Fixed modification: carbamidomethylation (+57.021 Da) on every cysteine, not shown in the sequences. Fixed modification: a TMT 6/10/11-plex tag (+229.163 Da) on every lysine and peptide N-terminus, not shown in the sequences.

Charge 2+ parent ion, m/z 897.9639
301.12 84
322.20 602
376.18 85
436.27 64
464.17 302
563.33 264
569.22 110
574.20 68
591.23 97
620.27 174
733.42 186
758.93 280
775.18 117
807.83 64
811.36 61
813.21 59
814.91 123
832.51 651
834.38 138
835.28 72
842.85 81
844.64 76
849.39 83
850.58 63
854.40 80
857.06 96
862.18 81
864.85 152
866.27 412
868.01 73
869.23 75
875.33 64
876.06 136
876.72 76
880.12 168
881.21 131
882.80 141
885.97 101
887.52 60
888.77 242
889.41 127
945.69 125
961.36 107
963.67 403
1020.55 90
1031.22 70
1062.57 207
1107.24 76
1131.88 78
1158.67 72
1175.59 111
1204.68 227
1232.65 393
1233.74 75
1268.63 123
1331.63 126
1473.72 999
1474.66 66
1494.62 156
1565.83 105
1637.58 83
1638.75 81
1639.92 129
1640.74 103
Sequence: AYVGLTEGPSPGDFR
Confidence in the match: 99%
Formula: C78[13C]4H124N19[15N]O25 | Mass error: -1.0 ppm | Explained intensity: 60% | Observed mass: 1793.913 Da | Cleavage: one end was not made by the enzyme
Matched peaks: b1 at 301.12; y2 at 322.20; a2 at 436.27; b2 at 464.17; b3 at 563.33; y5-NH3 at 574.20; y5 at 591.23; b4 at 620.27; b5 at 733.42; y7 at 775.18; y8 at 832.51; b6 at 834.38; b6 M+1 at 835.28; precursor-H2O^2 at 888.77; y9 at 961.36; b7 at 963.67; b8 at 1020.55; y10 at 1062.57; y11-NH3 at 1158.67; y11 at 1175.59; b10 at 1204.68; y12 at 1232.65; y12 M+1 at 1233.74; y13 at 1331.63; b13 at 1473.72; b13 M+1 at 1474.66; y14 at 1494.62

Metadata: Organism: Homo sapiens. Sample conditions: material: bronchoalveolar lavage fluid supernatant; mixed groups: active TB pretreatment and end of treatment in one TMT set; extract: albumin and IgG depleted, C18 StageTip fractionated peptides; fraction: fraction 5. Proteins were digested with trypsin. Fragment spectra were generated by CID and measured on Orbitrap Fusion Lumos. Low-resolution MS/MS; allow 0.5 m/z on fragment masses.